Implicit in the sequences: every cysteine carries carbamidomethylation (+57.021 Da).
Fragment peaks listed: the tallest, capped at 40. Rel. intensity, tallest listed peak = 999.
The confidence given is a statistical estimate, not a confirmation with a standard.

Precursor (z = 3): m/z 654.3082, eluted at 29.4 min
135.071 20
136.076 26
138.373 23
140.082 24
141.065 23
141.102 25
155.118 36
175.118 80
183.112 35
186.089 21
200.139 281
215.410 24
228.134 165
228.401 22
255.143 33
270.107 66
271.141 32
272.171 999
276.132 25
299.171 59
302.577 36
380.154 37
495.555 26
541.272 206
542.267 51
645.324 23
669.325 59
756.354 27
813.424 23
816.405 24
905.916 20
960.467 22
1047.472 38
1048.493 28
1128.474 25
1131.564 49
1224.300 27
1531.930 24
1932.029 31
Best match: NIASQGGQASSGSFQPGDPR
Probability correct: 0.99
Not ruled out: -
Chemical formula: C80H125N27O31; Monoisotopic mass: 1959.9035 Da; Precursor mass error: -0.4 ppm; Matched intensity: 77%; Bonds covered: 10 of 19; Organism: Aspergillus brasiliensis
Interpreted peaks: [(175.12, "y1"), (186.09, "int. QG"), (200.14, "a2"), (228.13, "b2"), (255.14, "y2-NH3"), (270.11, "int. PGD"), (271.14, "y5(2+)"), (272.17, "y2"), (276.13, "int. FQ"), (299.17, "b3"), (541.27, "y5"), (669.33, "y6"), (756.35, "b8"), (816.41, "y7"), (960.47, "y9"), (1047.47, "y10"), (1128.47, "b13-NH3")]

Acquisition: The sample was taken from Aspergillus brasiliensis CBS 101740. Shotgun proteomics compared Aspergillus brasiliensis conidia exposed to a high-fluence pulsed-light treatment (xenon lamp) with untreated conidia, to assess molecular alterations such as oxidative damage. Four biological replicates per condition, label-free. Sample conditions: strain: CBS 101740; material: conidia; treatment: pulsed light; dose: 1.24 J/cm2. Proteins were cut into peptides with trypsin. Tandem mass spectra were obtained on Q Exactive HF.